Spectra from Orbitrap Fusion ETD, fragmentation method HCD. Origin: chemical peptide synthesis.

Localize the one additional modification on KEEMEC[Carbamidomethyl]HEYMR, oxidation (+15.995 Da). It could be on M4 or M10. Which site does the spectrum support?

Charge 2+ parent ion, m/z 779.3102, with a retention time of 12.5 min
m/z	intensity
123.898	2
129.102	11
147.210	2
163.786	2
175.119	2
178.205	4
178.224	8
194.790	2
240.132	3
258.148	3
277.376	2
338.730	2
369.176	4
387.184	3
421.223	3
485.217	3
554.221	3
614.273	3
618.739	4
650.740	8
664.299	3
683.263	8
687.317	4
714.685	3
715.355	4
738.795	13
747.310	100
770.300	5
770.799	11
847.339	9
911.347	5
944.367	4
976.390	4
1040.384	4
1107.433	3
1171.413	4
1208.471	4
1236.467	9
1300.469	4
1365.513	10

Answer: M10 (KEEMEC[Carbamidomethyl]HEYM[Oxidation]R). With the modification on M10 there is a fit to b9^2 at 618.739, y6 at 911.347 and b9 at 1236.467; with it on M4 there is not.

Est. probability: 0.99
Identified fragments: 175.119: y1; 240.132: b2-H2O; 258.148: b2; 369.176: b3-H2O; 387.184: b3; 421.223: y3-CH4SO; 485.217: y3; 614.273: y4; 618.739: b9^2; 650.740: y9^2; 683.263: b10-H2O^2; 687.317: y5-CH4SO; 747.310: prec-CH4SO^2; 770.300: prec-H2O^2; 770.799: prec-NH3^2; 847.339: y6-CH4SO; 911.347: y6; 944.367: b7; 976.390: y7-CH4SO; 1040.384: y7; 1107.433: y8-CH4SO; 1171.413: y8; 1208.471: a9; 1236.467: b9; 1300.469: y9; 1365.513: b10-H2O